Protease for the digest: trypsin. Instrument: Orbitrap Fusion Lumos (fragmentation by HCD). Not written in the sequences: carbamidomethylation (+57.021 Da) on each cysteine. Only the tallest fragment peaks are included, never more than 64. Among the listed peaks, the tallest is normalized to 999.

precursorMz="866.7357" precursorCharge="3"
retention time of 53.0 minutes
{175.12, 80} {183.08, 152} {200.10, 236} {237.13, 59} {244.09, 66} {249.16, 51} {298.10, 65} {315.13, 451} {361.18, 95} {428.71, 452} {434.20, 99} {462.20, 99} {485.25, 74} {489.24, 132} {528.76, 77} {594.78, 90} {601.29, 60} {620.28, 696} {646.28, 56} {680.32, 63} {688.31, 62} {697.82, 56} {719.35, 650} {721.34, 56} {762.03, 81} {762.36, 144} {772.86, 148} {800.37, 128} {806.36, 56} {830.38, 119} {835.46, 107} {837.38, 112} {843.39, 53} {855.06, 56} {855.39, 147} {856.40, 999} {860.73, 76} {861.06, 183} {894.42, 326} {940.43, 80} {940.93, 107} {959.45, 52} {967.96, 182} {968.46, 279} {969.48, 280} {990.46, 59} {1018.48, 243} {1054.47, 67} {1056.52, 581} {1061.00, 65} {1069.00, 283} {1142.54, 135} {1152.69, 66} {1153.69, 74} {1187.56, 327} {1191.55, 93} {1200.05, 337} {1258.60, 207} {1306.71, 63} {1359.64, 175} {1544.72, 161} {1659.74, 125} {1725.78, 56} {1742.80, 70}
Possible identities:
* AQDFTTFKDGQTAMSIHVMQGER, 99%
Modified residues: none
Calculated mass: 2597.2003 Da
Error: -5.8 ppm
Explained intensity: 89%
Bond coverage: 19 of 22
Residues the ladder does not order: A1-Q2, G10-Q11, G21-E22
Fragment annotation:
  175.12 y(1)
  183.08 b(2)-NH3
  200.10 b(2)
  237.13 int HV
  244.09 int QD
  298.10 b(3)-NH3
  315.13 b(3)
  361.18 y(3)
  428.71 y(7)^2
  434.20 a(4)
  462.20 b(4)
  485.25 y(8)^2
  489.24 y(4)
  528.76 y(9)^2
  620.28 y(5)
  646.28 b(6)-H2O
  680.32 y(12)^2
  719.35 y(6)
  762.03 y(20)^3
  762.36 y(20)^3 isotope
  772.86 y(14)^2
  800.37 y(21)^3
  806.36 b(15)-H2O^2
  830.38 y(15)^2
  856.40 y(7)
  860.73 precursor-H2O^3
  861.06 precursor-NH3^3
  894.42 y(16)^2
  940.43 b(17)^2
  940.93 b(17)^2 isotope
  959.45 y(17)-NH3^2
  967.96 y(17)^2
  968.46 y(17)^2 isotope
  969.48 y(8)
  1018.48 y(18)^2
  1054.47 b(9)
  1056.52 y(9)
  1069.00 y(19)^2
  1142.54 y(20)^2
  1187.56 y(10)
  1191.55 y(21)-NH3^2
  1200.05 y(21)^2
  1258.60 y(11)
  1359.64 y(12)
  1544.72 y(14)
  1659.74 y(15)
  1742.80 b(16)